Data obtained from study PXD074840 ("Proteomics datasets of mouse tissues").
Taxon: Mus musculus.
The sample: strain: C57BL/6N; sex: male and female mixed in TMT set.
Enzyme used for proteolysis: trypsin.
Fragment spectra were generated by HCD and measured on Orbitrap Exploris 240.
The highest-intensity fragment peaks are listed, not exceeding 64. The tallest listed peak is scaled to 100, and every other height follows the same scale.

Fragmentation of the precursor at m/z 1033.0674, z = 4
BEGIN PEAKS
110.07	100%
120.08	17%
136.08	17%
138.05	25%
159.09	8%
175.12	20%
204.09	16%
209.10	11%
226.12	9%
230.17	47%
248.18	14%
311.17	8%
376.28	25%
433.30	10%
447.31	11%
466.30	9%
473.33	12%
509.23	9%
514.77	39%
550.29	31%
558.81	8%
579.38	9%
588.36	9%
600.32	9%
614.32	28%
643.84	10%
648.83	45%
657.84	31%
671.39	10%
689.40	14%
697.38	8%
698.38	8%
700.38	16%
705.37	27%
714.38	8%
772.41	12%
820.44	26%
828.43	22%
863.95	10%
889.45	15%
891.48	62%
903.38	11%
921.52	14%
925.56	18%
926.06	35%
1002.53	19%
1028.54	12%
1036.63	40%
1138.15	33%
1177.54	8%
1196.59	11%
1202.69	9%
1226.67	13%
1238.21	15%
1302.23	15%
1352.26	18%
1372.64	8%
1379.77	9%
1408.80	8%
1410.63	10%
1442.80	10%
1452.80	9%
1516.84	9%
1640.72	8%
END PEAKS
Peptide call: (tmt)-SSLATMAHAQSLVEAQPNVDK(tmt)LVEDHLAVQSLIR [0.99]
Modifications: a TMT 6/10/11-plex tag on the N-terminus and a TMT 6/10/11-plex tag on K21
Molecular formula: C174[13C]8H304N48[15N]2O56S
Matched intensity: 63%
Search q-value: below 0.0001
Protein's organism: Mus musculus
Interpreted peaks:
m/z 175.12: y1
m/z 1036.63: y9
m/z 1379.77: y12
m/z 925.56: y14²⁺
m/z 1138.15: y18²⁺
m/z 1302.23: y21²⁺
m/z 588.36: b4
m/z 689.40: b5
m/z 820.44: b6
m/z 891.48: b7
m/z 1028.54: b8
m/z 514.77: b8²⁺
m/z 550.29: b9²⁺
m/z 614.32: b10²⁺
m/z 657.84: b11²⁺
m/z 714.38: b12²⁺
m/z 828.43: b14²⁺
m/z 863.95: b15²⁺
m/z 1442.80: y24-H2O²⁺
m/z 671.39: b5-H2O
m/z 648.83: b11-H2O²⁺
m/z 705.37: b12-H2O²⁺
m/z 209.10: int AH
m/z 226.12: int QP
m/z 311.17: int PNV
m/z 110.07: H immonium
m/z 230.17: whole tag
m/z 926.06: y14²⁺ isotope